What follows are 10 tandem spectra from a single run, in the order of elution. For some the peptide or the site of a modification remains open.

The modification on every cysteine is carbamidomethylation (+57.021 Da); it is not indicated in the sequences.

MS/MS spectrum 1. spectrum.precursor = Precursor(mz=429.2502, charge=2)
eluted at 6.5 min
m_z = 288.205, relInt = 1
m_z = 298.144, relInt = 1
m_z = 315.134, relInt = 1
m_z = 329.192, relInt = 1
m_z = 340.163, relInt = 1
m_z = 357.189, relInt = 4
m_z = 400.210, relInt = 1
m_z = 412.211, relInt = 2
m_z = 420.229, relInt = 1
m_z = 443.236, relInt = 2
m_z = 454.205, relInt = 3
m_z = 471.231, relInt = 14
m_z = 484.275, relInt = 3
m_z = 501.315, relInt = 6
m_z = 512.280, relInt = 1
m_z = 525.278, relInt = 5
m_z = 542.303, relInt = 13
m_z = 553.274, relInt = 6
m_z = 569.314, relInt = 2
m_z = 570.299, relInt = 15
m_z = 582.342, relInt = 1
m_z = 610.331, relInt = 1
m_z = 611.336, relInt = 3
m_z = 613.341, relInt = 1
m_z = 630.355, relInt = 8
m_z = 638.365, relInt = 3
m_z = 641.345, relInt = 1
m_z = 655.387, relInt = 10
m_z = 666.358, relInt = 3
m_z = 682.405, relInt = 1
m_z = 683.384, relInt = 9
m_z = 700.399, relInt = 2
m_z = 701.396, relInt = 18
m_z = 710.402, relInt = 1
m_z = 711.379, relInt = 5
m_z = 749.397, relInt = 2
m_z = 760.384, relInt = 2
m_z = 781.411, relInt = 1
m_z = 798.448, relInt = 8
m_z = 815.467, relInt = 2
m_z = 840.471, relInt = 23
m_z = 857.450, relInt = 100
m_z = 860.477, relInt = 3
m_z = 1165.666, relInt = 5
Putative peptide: RAENVLR
ID confidence: 99%
Other contenders: -
Explained intensity: 38%
Observed mass: 856.486 Da
Residues the ladder does not order: none
Ion assignments: y6 = 701.396 | b5 = 570.299 | b4 = 471.231 | a5 = 542.303 | a6 = 655.387 | b6 = 683.384 | y5 = 630.355 | b5-17 = 553.274 | y4 = 501.315 | b3 = 357.189 | b6-17 = 666.358 | b4-17 = 454.205 | a4 = 443.236 | a3 = 329.192 | b3-17 = 340.163 | y2 = 288.205

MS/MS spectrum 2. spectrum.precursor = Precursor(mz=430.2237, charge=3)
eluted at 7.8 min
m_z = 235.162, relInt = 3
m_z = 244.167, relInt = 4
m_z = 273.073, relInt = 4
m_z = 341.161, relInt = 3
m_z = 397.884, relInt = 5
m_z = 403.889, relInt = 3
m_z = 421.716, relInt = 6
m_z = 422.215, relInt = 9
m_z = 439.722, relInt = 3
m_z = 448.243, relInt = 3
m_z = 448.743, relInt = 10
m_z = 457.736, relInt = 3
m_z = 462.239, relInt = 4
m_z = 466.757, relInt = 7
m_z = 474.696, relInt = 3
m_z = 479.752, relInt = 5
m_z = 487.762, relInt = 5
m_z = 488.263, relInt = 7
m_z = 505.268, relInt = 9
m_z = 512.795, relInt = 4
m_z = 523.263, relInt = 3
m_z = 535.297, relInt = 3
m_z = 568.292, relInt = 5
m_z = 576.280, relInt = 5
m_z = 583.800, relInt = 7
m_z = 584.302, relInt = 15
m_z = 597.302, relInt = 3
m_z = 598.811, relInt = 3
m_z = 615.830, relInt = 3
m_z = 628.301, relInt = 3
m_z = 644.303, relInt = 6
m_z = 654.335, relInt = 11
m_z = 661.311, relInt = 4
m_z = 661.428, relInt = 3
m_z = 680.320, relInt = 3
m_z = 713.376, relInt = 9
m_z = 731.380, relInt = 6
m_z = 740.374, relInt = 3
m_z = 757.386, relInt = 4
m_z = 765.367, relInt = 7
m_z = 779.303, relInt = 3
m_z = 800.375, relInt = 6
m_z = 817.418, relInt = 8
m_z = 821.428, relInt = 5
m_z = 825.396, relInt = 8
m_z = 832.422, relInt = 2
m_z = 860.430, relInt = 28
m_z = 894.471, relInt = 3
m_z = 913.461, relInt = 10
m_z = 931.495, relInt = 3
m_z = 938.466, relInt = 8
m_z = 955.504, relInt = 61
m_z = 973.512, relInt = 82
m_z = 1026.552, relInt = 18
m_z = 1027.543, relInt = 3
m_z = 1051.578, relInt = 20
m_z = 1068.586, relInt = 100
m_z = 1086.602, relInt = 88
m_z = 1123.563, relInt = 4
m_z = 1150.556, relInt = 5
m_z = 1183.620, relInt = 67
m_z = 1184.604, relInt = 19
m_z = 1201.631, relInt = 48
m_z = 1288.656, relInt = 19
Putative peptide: SDLLEEDRRR
ID confidence: 95%
Other contenders: -
Explained intensity: 67%
Observed mass: 1287.649 Da
Residues the ladder does not order: E6-D7
Ion assignments: y8-18 = 1068.586 | y8 = 1086.602 | y7 = 973.512 | y9-18 = 1183.620 | y7-18 = 955.504 | y9 = 1201.631 | y6 = 860.430 | y9-17 = 1184.604 | precursor = 1288.656 | y6-17^2+ = 422.215 | y5-18 = 713.376 | y5 = 731.380 | y6-18^2+ = 421.716 | y3^2+ = 244.167 | y8-17^2+ = 535.297

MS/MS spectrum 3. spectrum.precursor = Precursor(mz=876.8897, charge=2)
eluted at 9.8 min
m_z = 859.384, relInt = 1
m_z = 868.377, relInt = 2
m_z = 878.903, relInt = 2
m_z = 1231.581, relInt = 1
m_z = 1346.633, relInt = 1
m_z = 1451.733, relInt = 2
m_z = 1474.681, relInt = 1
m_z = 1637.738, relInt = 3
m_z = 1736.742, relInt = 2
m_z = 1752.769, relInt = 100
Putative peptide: DYENDEDVNKQLDR
ID confidence: 60%
Other contenders: -
Observed mass: 1751.765 Da
Ion assignments: precursor = 1752.769 | y13 = 1637.738 | precursor-17^2+ = 868.377 | y12 = 1474.681 | y10 = 1231.581

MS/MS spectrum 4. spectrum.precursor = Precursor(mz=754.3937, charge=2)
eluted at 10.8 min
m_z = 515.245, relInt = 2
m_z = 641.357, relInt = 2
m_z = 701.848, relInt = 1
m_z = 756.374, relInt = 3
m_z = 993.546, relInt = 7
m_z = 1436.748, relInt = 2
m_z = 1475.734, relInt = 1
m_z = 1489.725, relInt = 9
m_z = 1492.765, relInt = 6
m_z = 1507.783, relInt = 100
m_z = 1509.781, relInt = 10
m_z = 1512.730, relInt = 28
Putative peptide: APTGSTPGPQGTLPAR
ID confidence: 60%
Other contenders: -
Observed mass: 1506.773 Da
Ion assignments: precursor = 1507.783 | y10 = 993.546 | y15 = 1436.748 | b6 = 515.245

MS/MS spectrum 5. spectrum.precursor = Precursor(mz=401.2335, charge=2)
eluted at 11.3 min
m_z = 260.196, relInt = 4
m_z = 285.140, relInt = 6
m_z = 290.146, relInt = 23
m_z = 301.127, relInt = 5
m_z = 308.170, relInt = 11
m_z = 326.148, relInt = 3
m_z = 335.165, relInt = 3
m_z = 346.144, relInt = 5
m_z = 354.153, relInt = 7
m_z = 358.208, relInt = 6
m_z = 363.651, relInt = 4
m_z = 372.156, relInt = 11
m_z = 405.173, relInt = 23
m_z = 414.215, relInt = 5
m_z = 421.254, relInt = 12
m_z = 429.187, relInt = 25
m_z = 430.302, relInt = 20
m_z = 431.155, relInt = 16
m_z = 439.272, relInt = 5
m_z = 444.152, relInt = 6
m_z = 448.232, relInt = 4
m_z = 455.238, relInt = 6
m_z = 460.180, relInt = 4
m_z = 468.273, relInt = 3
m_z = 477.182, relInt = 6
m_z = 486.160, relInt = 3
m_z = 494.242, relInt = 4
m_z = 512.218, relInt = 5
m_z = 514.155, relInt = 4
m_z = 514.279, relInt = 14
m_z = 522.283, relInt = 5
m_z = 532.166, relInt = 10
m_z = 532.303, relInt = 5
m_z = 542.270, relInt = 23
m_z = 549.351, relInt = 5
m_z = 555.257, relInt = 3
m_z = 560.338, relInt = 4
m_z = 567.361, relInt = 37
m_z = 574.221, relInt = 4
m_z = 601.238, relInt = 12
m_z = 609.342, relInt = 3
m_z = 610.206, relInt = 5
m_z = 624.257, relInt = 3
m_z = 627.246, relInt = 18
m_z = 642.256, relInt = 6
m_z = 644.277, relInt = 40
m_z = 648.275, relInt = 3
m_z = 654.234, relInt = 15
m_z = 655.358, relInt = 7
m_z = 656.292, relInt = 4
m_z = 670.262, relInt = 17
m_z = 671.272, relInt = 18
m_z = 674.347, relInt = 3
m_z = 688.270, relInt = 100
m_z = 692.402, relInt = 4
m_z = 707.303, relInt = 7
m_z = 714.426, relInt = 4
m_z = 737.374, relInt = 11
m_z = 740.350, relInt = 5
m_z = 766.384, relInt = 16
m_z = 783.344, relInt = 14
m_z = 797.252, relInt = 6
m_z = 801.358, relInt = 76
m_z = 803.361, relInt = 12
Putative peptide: SFHGILK
ID confidence: 99%
Other contenders: -
Explained intensity: 19%
Observed mass: 800.452 Da
Residues the ladder does not order: none
Ion assignments: y5 = 567.361 | b4 = 429.187 | b5 = 542.270 | y4 = 430.302 | a5 = 514.279 | b3-18 = 354.153 | b6 = 655.358 | y6 = 714.426 | y2 = 260.196

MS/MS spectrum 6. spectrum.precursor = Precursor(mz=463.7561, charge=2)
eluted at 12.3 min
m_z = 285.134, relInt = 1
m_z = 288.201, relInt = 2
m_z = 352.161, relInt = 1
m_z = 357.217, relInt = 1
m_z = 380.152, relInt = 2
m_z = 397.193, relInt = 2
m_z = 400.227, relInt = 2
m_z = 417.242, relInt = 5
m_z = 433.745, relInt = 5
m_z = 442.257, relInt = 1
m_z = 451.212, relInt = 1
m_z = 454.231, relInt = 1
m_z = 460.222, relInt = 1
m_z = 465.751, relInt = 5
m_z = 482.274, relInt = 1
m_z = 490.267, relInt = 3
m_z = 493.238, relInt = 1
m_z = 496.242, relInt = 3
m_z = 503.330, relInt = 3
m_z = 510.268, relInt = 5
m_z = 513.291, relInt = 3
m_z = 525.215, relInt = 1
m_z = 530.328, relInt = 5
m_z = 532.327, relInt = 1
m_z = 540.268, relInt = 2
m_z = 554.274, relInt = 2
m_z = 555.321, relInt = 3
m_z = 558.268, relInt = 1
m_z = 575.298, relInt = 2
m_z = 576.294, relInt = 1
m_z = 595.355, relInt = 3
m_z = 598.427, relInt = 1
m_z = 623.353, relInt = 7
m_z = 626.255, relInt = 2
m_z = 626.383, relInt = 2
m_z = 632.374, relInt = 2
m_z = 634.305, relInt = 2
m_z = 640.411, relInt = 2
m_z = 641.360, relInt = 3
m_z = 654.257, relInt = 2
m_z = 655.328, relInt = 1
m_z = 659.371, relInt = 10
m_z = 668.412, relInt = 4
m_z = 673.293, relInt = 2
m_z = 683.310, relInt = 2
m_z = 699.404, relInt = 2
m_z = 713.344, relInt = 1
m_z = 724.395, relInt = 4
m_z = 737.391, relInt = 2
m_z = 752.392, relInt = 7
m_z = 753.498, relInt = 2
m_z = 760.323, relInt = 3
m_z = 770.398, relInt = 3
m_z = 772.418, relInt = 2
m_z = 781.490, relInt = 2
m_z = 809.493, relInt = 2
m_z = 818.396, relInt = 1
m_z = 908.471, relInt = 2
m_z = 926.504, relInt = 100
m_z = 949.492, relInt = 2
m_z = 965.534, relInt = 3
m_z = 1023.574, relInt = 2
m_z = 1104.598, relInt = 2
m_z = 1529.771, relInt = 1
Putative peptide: (-17.03)-QRELLER
ID confidence: 99%
Other contenders: -
Explained intensity: 60%
Observed mass: 925.498 Da
Residues the ladder does not order: Q1-R2
Ion assignments: precursor = 926.504 | y5 = 659.371 | b6 = 752.392 | b5 = 623.353 | y4 = 530.328 | y3 = 417.242 | b4 = 510.268 | a6 = 724.395 | a5 = 595.355 | y5-18 = 641.360 | b3-17 = 380.152 | a4 = 482.274 | b4-17 = 493.238

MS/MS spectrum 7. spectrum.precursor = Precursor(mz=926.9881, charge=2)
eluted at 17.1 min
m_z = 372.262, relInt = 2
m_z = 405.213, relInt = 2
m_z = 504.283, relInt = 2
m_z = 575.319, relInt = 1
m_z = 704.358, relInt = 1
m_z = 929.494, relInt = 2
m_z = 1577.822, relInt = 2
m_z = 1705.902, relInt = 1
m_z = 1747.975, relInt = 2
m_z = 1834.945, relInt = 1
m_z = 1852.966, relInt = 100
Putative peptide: FKEVAEAYEVLSDPKK
ID confidence: 90%
Other contenders: -
Explained intensity: 96%
Observed mass: 1851.962 Da
Residues the ladder does not order: A7-D13, P14-K16
Ion assignments: precursor = 1852.966 | y3 = 372.262 | b3 = 405.213 | y14 = 1577.822 | b4 = 504.283 | b5 = 575.319 | b6 = 704.358 | y15 = 1705.902

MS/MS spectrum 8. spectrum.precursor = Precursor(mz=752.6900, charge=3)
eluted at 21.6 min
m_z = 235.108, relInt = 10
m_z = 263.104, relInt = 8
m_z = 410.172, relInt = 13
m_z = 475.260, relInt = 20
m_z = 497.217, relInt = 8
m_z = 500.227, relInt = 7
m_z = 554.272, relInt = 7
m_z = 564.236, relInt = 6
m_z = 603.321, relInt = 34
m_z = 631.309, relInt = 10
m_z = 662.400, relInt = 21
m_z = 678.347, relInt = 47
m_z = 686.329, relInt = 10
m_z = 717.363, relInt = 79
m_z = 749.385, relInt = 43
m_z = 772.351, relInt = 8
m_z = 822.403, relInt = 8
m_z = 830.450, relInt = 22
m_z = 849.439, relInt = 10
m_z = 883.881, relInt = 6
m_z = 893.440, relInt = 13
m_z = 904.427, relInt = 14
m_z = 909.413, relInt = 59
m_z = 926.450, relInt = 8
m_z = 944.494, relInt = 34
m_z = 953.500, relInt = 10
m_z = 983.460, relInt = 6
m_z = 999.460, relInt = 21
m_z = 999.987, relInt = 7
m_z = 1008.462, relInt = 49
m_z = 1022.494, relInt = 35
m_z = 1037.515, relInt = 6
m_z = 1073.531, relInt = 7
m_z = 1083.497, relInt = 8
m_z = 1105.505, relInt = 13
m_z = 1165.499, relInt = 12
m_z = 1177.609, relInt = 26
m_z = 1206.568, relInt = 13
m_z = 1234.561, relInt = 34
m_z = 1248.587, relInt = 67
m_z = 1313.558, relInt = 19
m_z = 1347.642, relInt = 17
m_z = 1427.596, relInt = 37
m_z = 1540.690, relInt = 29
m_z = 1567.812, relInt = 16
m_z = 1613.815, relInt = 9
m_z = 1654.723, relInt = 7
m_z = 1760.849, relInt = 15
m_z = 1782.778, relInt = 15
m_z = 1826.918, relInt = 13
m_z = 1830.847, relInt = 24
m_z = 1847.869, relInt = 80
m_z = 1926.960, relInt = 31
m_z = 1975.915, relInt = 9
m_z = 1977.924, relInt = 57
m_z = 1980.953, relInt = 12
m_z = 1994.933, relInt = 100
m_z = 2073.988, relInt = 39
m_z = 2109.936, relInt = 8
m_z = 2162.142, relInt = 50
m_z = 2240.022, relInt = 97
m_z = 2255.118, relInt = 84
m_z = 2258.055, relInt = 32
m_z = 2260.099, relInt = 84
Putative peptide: EVEHVLDADPELCAPFAESK
ID confidence: 90%
Other contenders: -
Explained intensity: 24%
Observed mass: 2255.048 Da
Residues the ladder does not order: E1-D7, P15-S19
Ion assignments: y11 = 1248.587 | y8 = 909.413 | b9 = 1008.462 | y6 = 678.347 | y7 = 749.385 | y9 = 1022.494 | b11 = 1234.561 | b12 = 1347.642 | b8 = 893.440 | a11 = 1206.568 | b10 = 1105.505 | b19 = 2109.936 | b7 = 822.403
Probable second peptide in the scan: DFFSM(+15.99)KPEWENLNQSNVR/3 at m/z 753.02, with b2 = 263.104 | b3 = 410.172 | y4 = 475.260 | y5 = 603.321 | y6 = 717.363 | y7 = 830.450 | y8 = 944.494 | y9 = 1073.531 | b10 = 1313.558 | b11 = 1427.596 | b13 = 1654.723 | y14 = 1760.849 | b14 = 1782.778 | y15 = 1847.869 | y16 = 1994.933

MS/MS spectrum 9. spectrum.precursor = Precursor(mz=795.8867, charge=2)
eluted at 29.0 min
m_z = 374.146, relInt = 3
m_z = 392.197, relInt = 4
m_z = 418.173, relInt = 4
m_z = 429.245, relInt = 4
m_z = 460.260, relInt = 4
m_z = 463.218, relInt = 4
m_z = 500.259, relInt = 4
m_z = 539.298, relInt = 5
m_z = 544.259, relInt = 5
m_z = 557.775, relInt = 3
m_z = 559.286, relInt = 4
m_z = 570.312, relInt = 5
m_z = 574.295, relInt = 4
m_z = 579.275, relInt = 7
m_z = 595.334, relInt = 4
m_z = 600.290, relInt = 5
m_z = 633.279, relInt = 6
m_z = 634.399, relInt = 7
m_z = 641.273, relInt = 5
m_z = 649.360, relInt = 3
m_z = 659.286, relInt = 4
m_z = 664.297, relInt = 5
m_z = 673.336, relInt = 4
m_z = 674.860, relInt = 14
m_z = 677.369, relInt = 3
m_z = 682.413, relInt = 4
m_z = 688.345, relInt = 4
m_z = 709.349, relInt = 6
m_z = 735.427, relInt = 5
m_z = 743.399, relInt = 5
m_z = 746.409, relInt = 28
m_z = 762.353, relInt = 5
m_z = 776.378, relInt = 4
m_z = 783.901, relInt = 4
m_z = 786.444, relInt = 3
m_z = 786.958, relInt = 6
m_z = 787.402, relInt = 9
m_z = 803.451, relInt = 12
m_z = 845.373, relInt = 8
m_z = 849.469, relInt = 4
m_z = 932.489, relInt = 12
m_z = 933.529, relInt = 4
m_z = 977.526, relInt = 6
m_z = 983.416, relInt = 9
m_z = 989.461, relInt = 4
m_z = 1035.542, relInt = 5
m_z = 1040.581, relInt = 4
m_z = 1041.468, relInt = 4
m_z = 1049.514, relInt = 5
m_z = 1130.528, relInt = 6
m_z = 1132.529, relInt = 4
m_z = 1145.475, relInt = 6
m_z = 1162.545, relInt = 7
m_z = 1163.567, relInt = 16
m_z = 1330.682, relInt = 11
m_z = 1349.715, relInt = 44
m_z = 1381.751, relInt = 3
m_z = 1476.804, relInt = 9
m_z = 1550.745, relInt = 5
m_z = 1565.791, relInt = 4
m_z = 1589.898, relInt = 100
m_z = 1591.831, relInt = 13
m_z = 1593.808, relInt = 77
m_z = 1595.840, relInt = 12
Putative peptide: SLDLDDWPM(+15.99)ELIK
ID confidence: 90%
Other contenders: -
Explained intensity: 13%
Observed mass: 1589.759 Da
Residues the ladder does not order: S1-L4, M9-K13
Ion assignments: y6 = 746.409 | y7 = 932.489 | b7 = 845.373 | y9 = 1162.545 | b5 = 544.259 | b6-18 = 641.273 | b6 = 659.286 | y6-64 = 682.413 | y5 = 649.360

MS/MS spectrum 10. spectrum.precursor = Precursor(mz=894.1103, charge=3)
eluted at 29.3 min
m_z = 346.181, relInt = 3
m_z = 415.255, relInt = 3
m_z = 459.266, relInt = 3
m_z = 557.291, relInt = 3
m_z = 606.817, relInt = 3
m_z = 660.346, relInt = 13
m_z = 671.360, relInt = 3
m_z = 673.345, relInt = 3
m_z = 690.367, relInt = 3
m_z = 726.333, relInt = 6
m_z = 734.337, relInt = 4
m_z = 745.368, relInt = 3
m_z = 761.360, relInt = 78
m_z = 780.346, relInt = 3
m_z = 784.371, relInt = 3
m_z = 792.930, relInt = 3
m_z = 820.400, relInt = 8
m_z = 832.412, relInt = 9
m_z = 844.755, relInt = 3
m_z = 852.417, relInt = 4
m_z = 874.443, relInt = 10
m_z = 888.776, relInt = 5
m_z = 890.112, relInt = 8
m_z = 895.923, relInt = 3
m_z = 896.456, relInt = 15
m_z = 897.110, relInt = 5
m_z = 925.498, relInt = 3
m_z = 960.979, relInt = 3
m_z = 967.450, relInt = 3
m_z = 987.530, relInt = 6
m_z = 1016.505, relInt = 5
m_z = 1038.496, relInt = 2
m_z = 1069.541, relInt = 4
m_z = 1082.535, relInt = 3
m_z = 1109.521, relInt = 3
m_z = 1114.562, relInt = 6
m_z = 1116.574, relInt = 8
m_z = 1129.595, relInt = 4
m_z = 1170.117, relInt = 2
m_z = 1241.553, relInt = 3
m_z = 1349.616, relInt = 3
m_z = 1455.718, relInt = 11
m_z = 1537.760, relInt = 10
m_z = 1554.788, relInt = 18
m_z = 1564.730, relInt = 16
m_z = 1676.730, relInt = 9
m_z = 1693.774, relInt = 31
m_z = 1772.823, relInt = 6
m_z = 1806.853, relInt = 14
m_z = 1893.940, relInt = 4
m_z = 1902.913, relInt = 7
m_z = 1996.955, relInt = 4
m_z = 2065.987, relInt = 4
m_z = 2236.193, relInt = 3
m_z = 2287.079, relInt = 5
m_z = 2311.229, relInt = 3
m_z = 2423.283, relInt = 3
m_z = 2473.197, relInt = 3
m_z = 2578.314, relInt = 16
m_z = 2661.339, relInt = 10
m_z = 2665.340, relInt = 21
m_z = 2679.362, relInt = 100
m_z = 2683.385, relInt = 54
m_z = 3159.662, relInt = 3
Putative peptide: LTSLEEFM(+15.99)AANNNLELIPESLCR
ID confidence: 90%
Other contenders: -
Explained intensity: 33%
Observed mass: 2679.309 Da
Residues the ladder does not order: L1-L4, N11-L14, P18-R23
Ion assignments: y6 = 761.360 | b15 = 1693.774 | b14 = 1564.730 | b16 = 1806.853 | y7 = 874.443 | b15-17 = 1676.730 | b7 = 820.400 | y9 = 1116.574 | b17-17 = 1902.913 | y8 = 987.530 | b6 = 673.345 | y10-17^2+ = 606.817 | b10 = 1109.521 | b8 = 967.450 | b4 = 415.255 | b9 = 1038.496

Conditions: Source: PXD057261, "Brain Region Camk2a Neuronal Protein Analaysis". Derived from Mus musculus. Sample conditions: extract: BONCAT-labelled protein enrichment (DBCO beads). Peptides were produced with trypsin as the protease. Spectra were acquired on timsTOF Pro.